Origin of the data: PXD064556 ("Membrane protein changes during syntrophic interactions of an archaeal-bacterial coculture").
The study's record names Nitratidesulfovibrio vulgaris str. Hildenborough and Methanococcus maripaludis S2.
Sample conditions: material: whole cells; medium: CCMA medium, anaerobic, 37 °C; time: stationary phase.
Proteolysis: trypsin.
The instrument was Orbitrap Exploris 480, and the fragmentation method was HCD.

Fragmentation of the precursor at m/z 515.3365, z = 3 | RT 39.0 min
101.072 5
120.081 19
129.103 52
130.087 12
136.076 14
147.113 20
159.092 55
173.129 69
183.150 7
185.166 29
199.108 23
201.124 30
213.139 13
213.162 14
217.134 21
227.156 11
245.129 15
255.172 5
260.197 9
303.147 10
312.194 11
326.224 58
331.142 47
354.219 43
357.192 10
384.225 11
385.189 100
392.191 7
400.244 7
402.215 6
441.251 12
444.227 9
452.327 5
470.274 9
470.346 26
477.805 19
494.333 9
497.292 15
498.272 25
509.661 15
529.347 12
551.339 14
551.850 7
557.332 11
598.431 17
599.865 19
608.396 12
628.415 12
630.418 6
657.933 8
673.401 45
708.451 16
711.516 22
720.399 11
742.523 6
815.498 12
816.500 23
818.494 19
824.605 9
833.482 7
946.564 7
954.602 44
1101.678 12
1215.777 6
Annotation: 147.113 (y1) | 260.197 (y2) | 598.431 (y5) | 711.516 (y6) | 824.605 (y7) | 494.333 (y8 2+) | 551.850 (y9 2+) | 1215.777 (y10) | 608.396 (y10 2+) | 657.933 (y11 2+) | 708.451 (y12 2+) | 557.332 (b5) | 720.399 (b6) | 833.482 (b7) | 946.564 (b8) | 129.103 (y1-H2O) | 130.087 (y1-NH3) | 452.327 (y4-H2O) | 227.156 (y4-NH3 2+) | 312.194 (b3-NH3) | 213.139 (b4-NH3 2+) | 509.661 (prec-NH3 3+) | 136.076 (imm(Y))
Top candidate: KTVLDYLLKPILK (prob. 0.99)
Monoisotopic mass: 1542.9749 Da; Intensity explained: 25%; Cleavages seen: 10 of 12; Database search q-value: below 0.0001; Residues whose order the peaks leave open: K9-I11